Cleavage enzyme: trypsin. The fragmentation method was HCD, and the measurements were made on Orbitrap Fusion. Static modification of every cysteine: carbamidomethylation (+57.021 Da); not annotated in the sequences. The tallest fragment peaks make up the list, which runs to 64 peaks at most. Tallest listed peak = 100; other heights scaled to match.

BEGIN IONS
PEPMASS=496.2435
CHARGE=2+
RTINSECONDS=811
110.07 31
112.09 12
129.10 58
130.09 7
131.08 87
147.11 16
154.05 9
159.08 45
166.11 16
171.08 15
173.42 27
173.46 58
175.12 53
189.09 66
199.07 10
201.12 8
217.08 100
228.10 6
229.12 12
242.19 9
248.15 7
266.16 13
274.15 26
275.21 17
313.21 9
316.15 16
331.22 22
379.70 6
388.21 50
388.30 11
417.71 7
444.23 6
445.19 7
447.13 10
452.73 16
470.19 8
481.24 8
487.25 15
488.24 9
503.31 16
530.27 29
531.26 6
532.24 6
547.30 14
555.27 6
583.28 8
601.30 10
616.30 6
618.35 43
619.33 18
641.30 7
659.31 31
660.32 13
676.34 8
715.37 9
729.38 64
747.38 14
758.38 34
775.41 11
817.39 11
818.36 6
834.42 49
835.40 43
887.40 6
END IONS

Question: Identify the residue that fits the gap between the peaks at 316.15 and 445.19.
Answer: The separation is 129.04, consistent with glutamate (E) at residue mass 129.04.

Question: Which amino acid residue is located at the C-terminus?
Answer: Arginine (R).

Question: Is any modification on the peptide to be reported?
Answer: No, none to report.

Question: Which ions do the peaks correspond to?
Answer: 112.09 [R-17 immonium]; 175.12 [y1]; 189.09 [a2]; 199.07 [b2-18]; 217.08 [b2]; 274.15 [y4^2]; 313.21 [y2-18]; 316.15 [b3]; 331.22 [y2]; 379.70 [y6-17^2]; 388.21 [y6^2]; 445.19 [b4]; 452.73 [y7^2]; 487.25 [parent-18^2]; 530.27 [y4-17]; 532.24 [b5]; 547.30 [y4]; 659.31 [y5-17]; 676.34 [y5]; 758.38 [y6-17]; 775.41 [y6]

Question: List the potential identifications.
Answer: SEVESERR (confidence 0.99)

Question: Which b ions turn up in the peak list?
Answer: b2, b3, b4 and b5.

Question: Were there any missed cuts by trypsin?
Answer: Uncut after R7; total 1.

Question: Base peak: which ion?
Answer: The peak at m/z 217.08 is assigned to b2, which represents the first 2 residues (SE), charge 1+.

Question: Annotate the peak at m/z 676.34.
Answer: m/z 676.34 corresponds to y5, i.e. the last 5 residues (ESERR), charge 1+.